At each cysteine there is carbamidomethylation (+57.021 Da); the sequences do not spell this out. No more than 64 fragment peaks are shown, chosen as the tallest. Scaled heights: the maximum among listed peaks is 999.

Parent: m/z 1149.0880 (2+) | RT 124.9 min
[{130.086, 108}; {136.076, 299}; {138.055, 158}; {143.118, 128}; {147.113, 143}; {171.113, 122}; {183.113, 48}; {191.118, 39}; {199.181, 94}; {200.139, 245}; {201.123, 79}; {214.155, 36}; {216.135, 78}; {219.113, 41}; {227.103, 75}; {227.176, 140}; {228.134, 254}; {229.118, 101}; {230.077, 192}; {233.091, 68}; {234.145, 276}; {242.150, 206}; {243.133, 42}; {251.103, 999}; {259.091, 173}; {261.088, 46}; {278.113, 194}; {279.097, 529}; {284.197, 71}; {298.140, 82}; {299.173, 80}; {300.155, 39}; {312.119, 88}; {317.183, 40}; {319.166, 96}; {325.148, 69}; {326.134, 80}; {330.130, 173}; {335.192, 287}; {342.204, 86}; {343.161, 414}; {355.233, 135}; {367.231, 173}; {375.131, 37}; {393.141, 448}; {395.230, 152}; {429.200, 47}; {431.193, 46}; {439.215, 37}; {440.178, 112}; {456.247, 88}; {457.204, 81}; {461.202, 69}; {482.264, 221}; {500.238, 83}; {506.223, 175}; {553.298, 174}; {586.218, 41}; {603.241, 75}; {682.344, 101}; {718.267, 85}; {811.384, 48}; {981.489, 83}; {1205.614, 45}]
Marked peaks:
- y(1), 147.11
- y(2), 234.15
- y(3), 335.19
- y(4), 482.26
- y(5), 553.30
- y(6), 682.34
- y(7), 811.38
- y(9), 981.49
- b(2), 279.10
- b(3), 393.14
- b(4), 506.22
- y(1)-NH3, 130.09
- y(2)-H2O, 216.14
- y(3)-H2O, 317.18
- y(11)-NH3, 1205.61
- b(2)-H2O, 261.09
- b(3)-H2O, 375.13
- b(5)-NH3, 603.24
- b(6)-NH3, 718.27
- a(2), 251.10
- internal LG-CO, 143.12
- internal LG, 171.11
- internal AF-CO, 191.12
- internal IL-CO, 199.18
- internal NL-CO, 200.14
- internal DI-CO, 201.12
- internal LQ-CO, 214.16
- internal AF, 219.11
- internal IL, 227.18
- internal NL, 228.13
- internal DI, 229.12
- internal ND, 230.08
- internal LQ, 242.15
- internal IE, 243.13
- internal EE, 259.09
- internal YN, 278.11
- internal LGI, 284.20
- internal QLG, 299.17
- internal GIE, 300.16
- internal EEA-H2O, 312.12
- internal EEA, 330.13
- internal DIL, 342.20
- internal LND, 343.16
- internal LLQ, 355.23
- internal GIEE, 429.20
- internal LNDI, 456.25
- internal NLND, 457.20
- imm. Y, 136.08
Matches: {"DYNLNDILLQLGIEEAFTSK isolated at M+1": 0.80, "DYNLN(deam)DILLQLGIEEAFTSK": 0.05, "DYNLNDILLQ(deam)LGIEEAFTSK": 0.05}
Protein: Alpha-1-antichymotrypsin (SERPINA3, P01011)
Position in protein: 321-340
Protein's organism: Homo sapiens

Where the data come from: This sample is of Homo sapiens origin. Protease for the digest: trypsin. Fragmentation type: HCD.